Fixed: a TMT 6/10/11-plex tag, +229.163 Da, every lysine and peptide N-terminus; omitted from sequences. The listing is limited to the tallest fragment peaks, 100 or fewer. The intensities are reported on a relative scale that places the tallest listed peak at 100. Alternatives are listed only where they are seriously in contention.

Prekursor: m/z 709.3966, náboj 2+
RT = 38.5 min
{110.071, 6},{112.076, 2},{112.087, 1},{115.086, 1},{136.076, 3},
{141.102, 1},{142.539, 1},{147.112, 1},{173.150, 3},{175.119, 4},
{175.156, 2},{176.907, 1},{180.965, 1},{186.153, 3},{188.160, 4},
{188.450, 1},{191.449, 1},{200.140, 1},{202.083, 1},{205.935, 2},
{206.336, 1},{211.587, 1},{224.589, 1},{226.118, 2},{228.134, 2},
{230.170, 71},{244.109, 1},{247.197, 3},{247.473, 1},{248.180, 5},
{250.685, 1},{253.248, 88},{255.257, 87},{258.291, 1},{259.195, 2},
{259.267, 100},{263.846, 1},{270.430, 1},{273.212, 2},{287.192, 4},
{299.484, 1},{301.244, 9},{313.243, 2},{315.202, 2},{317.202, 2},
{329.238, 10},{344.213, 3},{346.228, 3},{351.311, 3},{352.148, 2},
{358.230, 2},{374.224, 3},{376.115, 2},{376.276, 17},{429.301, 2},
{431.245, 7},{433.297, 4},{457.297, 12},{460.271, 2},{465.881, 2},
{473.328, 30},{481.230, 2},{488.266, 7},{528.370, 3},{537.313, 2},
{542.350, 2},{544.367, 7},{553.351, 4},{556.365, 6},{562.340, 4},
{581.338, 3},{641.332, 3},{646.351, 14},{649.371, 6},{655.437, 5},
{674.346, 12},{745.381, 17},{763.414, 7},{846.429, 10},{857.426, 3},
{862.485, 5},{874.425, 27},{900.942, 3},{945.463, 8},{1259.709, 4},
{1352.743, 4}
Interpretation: GSGGWAEAPK
Chance of being right: 99%
Alternatives: -
Molecular formula: C58[13C]8H102N14[15N]2O18 | Calculated mass: 1416.7767 Da | Precursor mass error: +1.4 ppm | Explained intensity: 34% | Bond coverage: 9 of 9 | Protein: Uncharacterized protein (KIW84_021014, A0A9D4Y792) | Precursor neutral mass: 1416.779 Da | Residues whose order the peaks leave open: none
Identified fragments: 376.276 y1; 473.328 y2; 544.367 y3; 287.192 b1; 374.224 b2; 431.245 b3; 488.266 b4; 674.346 b5; 745.381 b6; 874.425 b7; 945.463 b8; 259.195 a1; 346.228 a2; 460.271 a4; 646.351 a5; 846.429 a7; 202.083 int. SGG; 230.170 whole tag
Looks chimeric with: VQVVNSEGK, 2+, precursor 709.42. Ions: 433.297 y2; 457.297 b2; 556.365 b3; 562.340 y3; 649.371 y4; 655.437 b4; 763.414 y5; 862.485 y6

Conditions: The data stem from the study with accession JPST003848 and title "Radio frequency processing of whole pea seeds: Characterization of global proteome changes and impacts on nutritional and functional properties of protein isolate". Derived from Lathyrus oleraceus subsp. oleraceus. Sample conditions: material: seed protein isolate. Digestion: trypsin. Spectra were acquired on Q Exactive.